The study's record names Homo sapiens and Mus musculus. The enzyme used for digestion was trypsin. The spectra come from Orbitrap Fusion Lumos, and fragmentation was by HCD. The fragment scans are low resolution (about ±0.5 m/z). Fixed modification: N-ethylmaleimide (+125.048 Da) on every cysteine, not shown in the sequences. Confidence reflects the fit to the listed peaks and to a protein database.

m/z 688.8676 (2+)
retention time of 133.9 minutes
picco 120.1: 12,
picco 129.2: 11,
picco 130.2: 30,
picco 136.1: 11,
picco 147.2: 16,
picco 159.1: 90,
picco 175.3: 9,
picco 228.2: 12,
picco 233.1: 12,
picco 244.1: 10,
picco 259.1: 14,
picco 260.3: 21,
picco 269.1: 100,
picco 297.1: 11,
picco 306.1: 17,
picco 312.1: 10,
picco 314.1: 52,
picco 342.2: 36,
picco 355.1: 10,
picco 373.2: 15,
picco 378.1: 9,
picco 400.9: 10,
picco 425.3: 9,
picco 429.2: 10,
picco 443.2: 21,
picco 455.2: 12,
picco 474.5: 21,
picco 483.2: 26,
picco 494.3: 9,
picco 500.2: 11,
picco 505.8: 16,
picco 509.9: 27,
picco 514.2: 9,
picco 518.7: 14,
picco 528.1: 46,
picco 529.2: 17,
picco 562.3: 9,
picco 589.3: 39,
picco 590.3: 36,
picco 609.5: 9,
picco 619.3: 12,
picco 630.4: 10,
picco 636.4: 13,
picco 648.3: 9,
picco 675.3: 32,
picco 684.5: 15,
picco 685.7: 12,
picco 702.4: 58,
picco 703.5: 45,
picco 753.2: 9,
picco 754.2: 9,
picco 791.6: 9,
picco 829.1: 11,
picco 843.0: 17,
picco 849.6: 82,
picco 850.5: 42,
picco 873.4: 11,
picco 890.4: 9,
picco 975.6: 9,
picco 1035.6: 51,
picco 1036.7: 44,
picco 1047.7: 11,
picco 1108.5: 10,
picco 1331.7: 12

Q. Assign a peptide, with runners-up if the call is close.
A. CIWFLDTLIK
Certainty: 99%

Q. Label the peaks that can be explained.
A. 120.1 is F immonium, 129.2 is y1-18, 147.2 is y1, 159.1 is W immonium, 260.3 is y2, 314.1 is a2, 342.2 is b2, 373.2 is y3, 425.3 is y7^2, 474.5 is y4, 500.2 is a3, 528.1 is b3, 529.2 is b3 13C, 589.3 is y5, 675.3 is b4, 702.4 is y6, 849.6 is y7, 850.5 is y7 13C, 1035.6 is y8

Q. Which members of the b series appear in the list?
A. b2, b3 and b4.

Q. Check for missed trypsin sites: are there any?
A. Missed cleavages: none.

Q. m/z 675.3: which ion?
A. The signal at m/z 675.3 is annotated b4: the first 4 residues (CIWF), charge 1+.